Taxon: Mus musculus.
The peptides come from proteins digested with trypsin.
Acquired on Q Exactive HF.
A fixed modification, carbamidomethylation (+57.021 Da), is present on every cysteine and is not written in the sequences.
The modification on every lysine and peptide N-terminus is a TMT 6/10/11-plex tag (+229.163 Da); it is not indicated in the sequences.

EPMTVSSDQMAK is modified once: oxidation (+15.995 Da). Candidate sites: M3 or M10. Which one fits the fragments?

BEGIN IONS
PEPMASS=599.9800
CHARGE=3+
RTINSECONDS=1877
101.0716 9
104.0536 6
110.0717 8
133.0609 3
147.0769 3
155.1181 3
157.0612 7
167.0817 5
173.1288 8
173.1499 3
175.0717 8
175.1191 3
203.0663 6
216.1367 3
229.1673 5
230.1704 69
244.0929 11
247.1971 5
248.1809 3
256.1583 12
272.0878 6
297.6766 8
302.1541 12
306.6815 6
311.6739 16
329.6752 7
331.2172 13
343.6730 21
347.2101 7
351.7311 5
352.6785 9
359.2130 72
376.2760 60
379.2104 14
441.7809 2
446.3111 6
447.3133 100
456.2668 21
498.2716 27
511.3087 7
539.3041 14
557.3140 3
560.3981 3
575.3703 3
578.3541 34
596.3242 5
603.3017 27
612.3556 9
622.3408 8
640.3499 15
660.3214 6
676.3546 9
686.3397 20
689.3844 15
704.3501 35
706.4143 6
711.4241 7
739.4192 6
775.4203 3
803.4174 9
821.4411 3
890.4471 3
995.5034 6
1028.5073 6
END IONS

The modified residue is M3: EPM(+15.99)TVSSDQMAK. Localization to M3 is in line with y3 at 578.3541, b3 at 603.3017 and b4 at 704.3501; localization to M10 is not.

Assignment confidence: very high, 99%
Explained peaks: 447.3133 = y2; 359.2130 = b1; 230.1704 = cleaved tag; 376.2760 = y1; 704.3501 = b4; 578.3541 = y3; 603.3017 = b3; 456.2668 = b2; 686.3397 = b4-H2O; 689.3844 = y4-NH3; 640.3499 = b4-CH4SO; 539.3041 = b3-CH4SO; 331.2172 = a1; 244.0929 = int DQ; 803.4174 = b5; 676.3546 = a4; 101.0716 = Q immonium; 175.0717 = int SS; 157.0612 = int SS-H2O; 995.5034 = y7; 739.4192 = b5-CH4SO; 1028.5073 = b8-CH4SO; 203.0663 = int SD; 706.4143 = y4; 104.0536 = M immonium; 147.0769 = int SS-CO; 775.4203 = a5; 821.4411 = y5; 890.4471 = b6